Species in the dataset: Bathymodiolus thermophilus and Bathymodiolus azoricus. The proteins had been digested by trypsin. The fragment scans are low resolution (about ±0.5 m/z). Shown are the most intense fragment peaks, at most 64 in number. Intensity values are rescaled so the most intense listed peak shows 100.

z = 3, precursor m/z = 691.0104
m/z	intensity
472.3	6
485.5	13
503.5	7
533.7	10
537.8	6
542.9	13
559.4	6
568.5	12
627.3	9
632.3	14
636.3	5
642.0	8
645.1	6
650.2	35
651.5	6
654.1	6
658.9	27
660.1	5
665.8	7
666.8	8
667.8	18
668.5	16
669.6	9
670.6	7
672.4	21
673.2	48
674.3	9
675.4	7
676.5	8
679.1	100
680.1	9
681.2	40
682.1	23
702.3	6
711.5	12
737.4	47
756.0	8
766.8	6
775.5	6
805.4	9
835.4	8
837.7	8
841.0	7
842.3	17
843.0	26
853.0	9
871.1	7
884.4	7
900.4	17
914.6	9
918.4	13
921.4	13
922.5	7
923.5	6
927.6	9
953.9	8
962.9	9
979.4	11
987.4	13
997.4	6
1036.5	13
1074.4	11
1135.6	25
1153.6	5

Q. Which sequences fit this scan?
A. ENFAVAHDISSYSFTALAK
Certainty: 99%
Could also be: n/a

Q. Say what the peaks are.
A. 533.7 b10-H2O²⁺ | 537.8 y10²⁺ | 542.9 b10²⁺ | 632.3 b6 or y6-H2O | 650.2 y6 | 667.8 b12²⁺ | 711.5 b13²⁺ or y13-H2O²⁺ | 737.4 y7 | 756.0 y14²⁺ | 805.4 y15²⁺ | 835.4 b15²⁺ | 841.0 y16²⁺ | 871.1 b16²⁺ | 884.4 b8 | 900.4 y8 | 914.6 y17²⁺ | 918.4 b17-H2O²⁺ | 927.6 b17²⁺ | 979.4 b9-H2O | 987.4 y9 | 997.4 b9 | 1074.4 y10

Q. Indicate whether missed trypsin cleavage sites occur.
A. The peptide contains none.